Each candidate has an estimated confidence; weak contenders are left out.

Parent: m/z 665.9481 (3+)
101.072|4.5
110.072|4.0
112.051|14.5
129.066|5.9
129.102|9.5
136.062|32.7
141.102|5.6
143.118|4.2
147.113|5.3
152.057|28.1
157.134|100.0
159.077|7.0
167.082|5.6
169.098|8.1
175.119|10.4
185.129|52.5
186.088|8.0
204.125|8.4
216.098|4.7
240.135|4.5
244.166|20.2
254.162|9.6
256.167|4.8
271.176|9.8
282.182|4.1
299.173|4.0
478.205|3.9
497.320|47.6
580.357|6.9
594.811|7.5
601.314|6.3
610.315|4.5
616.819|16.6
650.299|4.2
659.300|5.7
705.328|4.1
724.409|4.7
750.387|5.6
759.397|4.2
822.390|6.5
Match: unknown

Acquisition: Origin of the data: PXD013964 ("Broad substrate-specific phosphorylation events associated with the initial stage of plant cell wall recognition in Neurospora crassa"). Sampled organism(s): Neurospora crassa. Sample details: strain: FGSC 2489; genotype: wild type; medium: Vogel's salts, pre-grown on 2% sucrose; treatment: no carbon; time: 1 hour; extract: IMAC phosphopeptide enrichment. Instrument used: Q Exactive.